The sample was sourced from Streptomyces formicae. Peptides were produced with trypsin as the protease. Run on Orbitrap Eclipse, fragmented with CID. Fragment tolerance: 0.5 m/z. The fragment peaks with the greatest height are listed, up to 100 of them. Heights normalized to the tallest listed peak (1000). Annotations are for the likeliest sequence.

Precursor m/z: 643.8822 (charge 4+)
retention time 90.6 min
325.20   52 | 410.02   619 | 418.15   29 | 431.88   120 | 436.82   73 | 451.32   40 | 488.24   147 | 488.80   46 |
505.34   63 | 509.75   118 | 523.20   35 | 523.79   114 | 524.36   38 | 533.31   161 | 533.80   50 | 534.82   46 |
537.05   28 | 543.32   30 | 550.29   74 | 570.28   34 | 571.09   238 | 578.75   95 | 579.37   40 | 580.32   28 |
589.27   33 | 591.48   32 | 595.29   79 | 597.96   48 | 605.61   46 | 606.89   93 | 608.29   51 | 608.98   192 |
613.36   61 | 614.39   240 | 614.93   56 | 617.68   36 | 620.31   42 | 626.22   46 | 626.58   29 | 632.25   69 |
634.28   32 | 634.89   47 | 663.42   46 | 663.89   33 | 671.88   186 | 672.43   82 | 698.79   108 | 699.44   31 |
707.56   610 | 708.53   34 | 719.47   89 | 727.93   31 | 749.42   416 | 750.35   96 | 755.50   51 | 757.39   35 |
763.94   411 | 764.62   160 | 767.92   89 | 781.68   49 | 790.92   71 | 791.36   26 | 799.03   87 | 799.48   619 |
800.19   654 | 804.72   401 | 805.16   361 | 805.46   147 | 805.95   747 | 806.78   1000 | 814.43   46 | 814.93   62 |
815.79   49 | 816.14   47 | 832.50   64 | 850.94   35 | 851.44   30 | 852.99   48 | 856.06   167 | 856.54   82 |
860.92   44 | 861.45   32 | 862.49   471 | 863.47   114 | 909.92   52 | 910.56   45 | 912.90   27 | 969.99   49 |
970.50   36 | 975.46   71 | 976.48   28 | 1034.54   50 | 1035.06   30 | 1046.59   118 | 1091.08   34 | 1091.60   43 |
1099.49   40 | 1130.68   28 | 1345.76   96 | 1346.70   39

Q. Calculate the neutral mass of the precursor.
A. A neutral mass of 2571.500 Da follows from (m/z − 1.00728) × 4.

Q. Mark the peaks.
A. y8²⁺ = 578.75; y9²⁺ +A = 614.39; y9³⁺ = 410.02; y10²⁺ +D = 671.88; y11²⁺ +A = 707.56; y12²⁺ +I = 763.94; y12³⁺ = 509.75; y13²⁺ +A = 799.48; y14²⁺ +I = 856.06; y14³⁺ = 571.09; y15³⁺ +L = 608.98; b2 +(tmtpro)-SI = 505.34; b3 +E = 634.28; b4 +D = 749.42; b5 +L = 862.49; b5²⁺ = 431.88; b6 +I = 975.46; b7 +A = 1046.59; b7²⁺ = 523.79; b10 +IAD = 1345.76; b17³⁺ = 767.92; b9-H2O²⁺ = 606.89; b4 iso1 = 750.35; b5 iso1 = 863.47; b6 iso1 = 976.48; b10 iso1 = 1346.70

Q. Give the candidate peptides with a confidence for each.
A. (tmtpro)-SIEDLIAIADAAGRPAK(tmtpro)PR 0.99

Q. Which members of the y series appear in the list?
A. y8, y9, y10, y11, y12, y13, y14 and y15.

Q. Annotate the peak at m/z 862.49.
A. The signal at m/z 862.49 corresponds to b5, namely the first 5 residues (SIEDL), charge 1+.

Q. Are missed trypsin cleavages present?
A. No.

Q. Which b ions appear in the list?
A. b2, b3, b4, b5, b6, b7, b10 and b17.